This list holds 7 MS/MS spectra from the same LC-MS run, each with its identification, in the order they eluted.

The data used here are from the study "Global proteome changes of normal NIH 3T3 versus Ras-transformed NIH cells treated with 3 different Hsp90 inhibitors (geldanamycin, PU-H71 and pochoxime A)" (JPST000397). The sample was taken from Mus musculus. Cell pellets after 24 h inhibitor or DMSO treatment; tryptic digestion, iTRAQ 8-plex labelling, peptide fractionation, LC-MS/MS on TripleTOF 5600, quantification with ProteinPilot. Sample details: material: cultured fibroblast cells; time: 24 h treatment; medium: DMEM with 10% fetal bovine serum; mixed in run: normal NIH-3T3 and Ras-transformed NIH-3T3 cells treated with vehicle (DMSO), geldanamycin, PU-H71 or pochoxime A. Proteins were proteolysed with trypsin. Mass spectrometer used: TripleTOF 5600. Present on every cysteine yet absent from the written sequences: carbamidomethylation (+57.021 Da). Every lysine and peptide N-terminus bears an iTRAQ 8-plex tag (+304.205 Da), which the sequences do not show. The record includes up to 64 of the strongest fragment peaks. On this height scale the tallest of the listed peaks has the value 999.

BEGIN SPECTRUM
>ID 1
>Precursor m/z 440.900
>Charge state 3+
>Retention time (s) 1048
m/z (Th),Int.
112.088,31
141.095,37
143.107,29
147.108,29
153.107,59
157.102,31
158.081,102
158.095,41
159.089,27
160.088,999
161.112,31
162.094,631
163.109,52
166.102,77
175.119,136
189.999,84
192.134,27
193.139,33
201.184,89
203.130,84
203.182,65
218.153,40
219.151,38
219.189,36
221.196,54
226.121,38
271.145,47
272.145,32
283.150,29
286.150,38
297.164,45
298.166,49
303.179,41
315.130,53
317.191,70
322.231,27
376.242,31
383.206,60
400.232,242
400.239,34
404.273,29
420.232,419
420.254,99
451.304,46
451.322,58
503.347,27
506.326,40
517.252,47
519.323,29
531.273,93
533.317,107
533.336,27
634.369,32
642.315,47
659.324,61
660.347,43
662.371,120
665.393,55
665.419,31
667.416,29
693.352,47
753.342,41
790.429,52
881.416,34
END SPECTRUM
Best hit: DLEQMPQR
Reliability: 99%
Bonds covered: 5 of 7
Species: Mus musculus
Observed mass: 1319.678 Da
Marked peaks:
y1 175.119
y2 303.179
y3 400.232
y4 531.273
y5 659.324
b3 662.371
b4 790.429
y1-NH3 158.095
y2-NH3 286.150
y3-NH3 383.206
y5-NH3 642.315
a3 634.369
R-NH3 immonium 112.088

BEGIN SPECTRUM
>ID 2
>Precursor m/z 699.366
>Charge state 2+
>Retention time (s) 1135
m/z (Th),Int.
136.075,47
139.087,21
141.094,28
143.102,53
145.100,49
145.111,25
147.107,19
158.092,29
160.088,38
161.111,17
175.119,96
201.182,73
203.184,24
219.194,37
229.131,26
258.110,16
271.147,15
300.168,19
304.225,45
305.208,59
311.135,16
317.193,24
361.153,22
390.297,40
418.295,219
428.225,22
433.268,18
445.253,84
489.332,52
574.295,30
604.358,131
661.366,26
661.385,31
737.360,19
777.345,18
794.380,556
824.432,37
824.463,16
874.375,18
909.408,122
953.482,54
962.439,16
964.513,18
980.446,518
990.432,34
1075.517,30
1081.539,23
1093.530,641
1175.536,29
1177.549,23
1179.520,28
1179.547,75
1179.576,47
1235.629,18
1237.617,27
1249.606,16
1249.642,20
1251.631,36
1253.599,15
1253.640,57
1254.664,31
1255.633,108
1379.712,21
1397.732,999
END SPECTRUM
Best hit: IADGYEQAAR
Reliability: 99%
Bonds covered: 8 of 9
Species: Mus musculus
Observed mass: 1396.717 Da
Marked peaks:
y1 175.119
y3 317.193
y4 445.253
y5 574.295
y6 737.360
y7 794.380
y8 909.408
y9 980.446
b1 418.295
b2 489.332
b3 604.358
b4 661.385
b5 824.432
b6 953.482
b7 1081.539
y1-NH3 158.092
y2-NH3 229.131
y3-NH3 300.168
y4-NH3 428.225
y7-NH3 777.345
y9-H2O 962.439
a1 390.297
precursor 1397.732
int EQ 258.110
Y immonium 136.075

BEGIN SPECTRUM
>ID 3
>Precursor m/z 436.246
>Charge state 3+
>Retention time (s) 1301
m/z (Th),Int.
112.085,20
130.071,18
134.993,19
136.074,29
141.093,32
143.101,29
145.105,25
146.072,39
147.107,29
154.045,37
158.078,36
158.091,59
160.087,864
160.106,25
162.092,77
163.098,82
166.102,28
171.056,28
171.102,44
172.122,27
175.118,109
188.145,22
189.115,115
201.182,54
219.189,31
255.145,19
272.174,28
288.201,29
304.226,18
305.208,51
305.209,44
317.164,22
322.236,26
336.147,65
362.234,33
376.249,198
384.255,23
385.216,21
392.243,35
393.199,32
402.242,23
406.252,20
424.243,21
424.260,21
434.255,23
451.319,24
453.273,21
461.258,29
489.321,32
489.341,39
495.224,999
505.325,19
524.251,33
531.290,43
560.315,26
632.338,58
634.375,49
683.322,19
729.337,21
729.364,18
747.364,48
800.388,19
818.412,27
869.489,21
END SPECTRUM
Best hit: ALADTENLR
Reliability: 99%
Bonds covered: 8 of 8
Species: Mus musculus
Observed mass: 1305.716 Da
Marked peaks:
y1 175.118
y2 288.201
y3 402.242
y4 531.290
y5 632.338
y6 747.364
y7 818.412
b1 376.249
b2 489.341
y1-NH3 158.091
y3-NH3 385.216
y6-H2O 729.364
y7-H2O 800.388

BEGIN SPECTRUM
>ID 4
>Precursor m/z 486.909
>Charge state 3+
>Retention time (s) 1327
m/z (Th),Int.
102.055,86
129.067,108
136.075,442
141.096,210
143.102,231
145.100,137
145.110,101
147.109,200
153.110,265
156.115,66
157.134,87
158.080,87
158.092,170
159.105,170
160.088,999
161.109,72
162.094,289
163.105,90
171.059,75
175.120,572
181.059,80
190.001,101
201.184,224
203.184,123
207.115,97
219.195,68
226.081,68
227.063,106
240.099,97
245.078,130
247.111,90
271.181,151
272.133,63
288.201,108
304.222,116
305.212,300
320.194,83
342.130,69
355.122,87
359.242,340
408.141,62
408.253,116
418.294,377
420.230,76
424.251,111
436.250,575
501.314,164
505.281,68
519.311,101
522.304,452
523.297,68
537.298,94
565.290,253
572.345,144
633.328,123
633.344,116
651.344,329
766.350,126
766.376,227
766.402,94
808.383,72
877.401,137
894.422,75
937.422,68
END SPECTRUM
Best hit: MEQDEYALR
Reliability: 99%
Bonds covered: 8 of 8
Species: Mus musculus
Observed mass: 1457.705 Da
Marked peaks:
y1 175.120
y2 288.201
y3 359.242
y4 522.304
y5 651.344
y6 766.376
y7 894.422
b1 436.250
b2 565.290
b4 808.383
b5 937.422
y1-NH3 158.092
y2-NH3 271.181
y4-NH3 505.281
y5-H2O 633.328
y7-NH3 877.401
a1 408.253
a2 537.298
int DEY 408.141
E immonium 102.055
Y immonium 136.075
whole tag 305.212

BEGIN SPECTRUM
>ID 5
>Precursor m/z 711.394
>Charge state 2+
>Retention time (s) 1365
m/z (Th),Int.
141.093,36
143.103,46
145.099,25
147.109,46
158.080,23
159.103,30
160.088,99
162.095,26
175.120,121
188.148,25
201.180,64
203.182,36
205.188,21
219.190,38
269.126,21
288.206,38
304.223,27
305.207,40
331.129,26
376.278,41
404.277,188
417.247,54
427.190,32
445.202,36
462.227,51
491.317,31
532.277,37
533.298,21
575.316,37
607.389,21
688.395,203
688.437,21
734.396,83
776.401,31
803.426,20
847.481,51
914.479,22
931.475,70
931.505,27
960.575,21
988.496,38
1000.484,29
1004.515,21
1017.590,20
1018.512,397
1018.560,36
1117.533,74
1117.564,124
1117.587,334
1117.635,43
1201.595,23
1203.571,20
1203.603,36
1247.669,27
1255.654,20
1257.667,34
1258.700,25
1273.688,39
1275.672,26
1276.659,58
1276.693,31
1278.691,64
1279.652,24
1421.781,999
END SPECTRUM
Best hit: VSQDLIGTER
Reliability: 99%
Bonds covered: 8 of 9
Species: Mus musculus
Observed mass: 1420.773 Da
Marked peaks:
y1 175.120
y4 462.227
y5 575.316
y6 688.395
y7 803.426
y8 931.475
y9 1018.512
b1 404.277
b2 491.317
b4 734.396
b5 847.481
b6 960.575
b7 1017.590
b9 1247.669
y4-NH3 445.202
precursor 1421.781

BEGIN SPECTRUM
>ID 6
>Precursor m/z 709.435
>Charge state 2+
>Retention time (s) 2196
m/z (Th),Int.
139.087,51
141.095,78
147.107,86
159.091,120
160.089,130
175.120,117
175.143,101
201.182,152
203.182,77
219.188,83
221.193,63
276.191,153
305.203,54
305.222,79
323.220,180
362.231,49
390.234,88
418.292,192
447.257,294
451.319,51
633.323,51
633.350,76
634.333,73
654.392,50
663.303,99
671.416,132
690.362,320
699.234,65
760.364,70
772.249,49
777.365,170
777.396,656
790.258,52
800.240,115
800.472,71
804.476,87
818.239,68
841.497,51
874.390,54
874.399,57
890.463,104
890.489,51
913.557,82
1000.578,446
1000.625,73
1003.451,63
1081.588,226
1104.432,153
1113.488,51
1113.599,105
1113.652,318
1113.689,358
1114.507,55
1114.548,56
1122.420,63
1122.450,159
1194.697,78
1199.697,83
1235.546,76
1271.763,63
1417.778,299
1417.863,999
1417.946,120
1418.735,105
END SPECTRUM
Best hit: LSLEGIVVQR
Reliability: 90%
Bonds covered: 6 of 9
Species: Mus musculus
Observed mass: 1416.855 Da
Marked peaks:
y1 175.120
y6 671.416
y7 800.472
y8 913.557
y9 1000.578
b1 418.292
b5 804.476
y6-NH3 654.392
precursor 1417.863

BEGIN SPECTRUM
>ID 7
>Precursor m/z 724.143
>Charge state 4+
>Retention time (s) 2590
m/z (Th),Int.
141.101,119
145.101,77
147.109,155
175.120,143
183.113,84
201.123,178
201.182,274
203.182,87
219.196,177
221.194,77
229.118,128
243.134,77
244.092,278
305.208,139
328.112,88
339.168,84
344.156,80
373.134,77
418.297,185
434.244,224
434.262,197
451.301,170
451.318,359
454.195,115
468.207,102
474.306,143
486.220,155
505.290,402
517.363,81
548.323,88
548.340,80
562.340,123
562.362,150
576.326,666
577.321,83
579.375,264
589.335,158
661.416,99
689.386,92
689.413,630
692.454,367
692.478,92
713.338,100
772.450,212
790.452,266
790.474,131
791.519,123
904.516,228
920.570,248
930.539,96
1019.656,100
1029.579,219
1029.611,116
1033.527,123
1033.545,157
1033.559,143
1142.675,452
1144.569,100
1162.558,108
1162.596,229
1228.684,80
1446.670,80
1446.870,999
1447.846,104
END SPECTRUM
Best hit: EAALTNEEVGADLEQVEVLQK
Reliability: 99%
Bonds covered: 14 of 20
Species: Mus musculus
Observed mass: 2892.543 Da
Marked peaks:
y1 451.318
y2 579.375
y3 692.454
y4 791.519
y5 920.570
y6 1019.656
b1 434.262
b2 505.290
b3 576.326
b4 689.413
b5 790.452
b6 904.516
b7 1033.545
b8 1162.596
y2-NH3 562.340
b5-H2O 772.450
b8-H2O 1144.569
a3 548.340
a4 661.416
int EV-CO 201.123
int EV 229.118
int LE 243.134
int NE 244.092
int NEE 373.134
int DLEQ 486.220